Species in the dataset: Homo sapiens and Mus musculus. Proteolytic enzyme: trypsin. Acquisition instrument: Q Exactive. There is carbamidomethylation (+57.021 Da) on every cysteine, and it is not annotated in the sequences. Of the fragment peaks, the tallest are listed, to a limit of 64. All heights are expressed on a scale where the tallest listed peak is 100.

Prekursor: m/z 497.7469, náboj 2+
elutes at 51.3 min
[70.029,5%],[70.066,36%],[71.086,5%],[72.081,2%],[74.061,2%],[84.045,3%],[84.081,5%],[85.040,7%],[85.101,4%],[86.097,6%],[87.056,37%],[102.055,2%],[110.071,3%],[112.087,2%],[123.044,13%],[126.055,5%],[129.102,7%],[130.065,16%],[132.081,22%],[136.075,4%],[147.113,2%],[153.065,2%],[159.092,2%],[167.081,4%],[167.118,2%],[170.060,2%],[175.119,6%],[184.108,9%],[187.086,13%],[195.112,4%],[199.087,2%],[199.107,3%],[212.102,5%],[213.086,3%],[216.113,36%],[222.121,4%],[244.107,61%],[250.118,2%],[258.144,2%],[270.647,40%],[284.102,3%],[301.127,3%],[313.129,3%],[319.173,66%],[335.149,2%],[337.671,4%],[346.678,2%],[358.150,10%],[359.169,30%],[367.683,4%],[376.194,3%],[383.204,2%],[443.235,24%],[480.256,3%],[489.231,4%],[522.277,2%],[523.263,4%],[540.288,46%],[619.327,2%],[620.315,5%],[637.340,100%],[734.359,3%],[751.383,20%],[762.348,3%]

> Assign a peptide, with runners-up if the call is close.
GWNPPPGNR - confident

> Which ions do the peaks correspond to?
175.119 = y1 | 443.235 = y4 | 222.121 = y4++ | 540.288 = y5 | 270.647 = y5++ | 637.340 = y6 | 319.173 = y6++ | 751.383 = y7 | 376.194 = y7++ | 244.107 = b2 | 358.150 = b3 | 523.263 = y5-NH3 | 620.315 = y6-NH3 | 734.359 = y7-NH3 | 367.683 = y7-NH3++ | 216.113 = a2 | 489.231 = precursor-NH3++ | 167.118 = int. PP-CO | 184.108 = int. NP-CO | 195.112 = int. PP | 212.102 = int. NP | 301.127 = int. WN | 70.066 = imm. P | 87.056 = imm. N | 112.087 = imm. R-NH3 | 159.092 = imm. W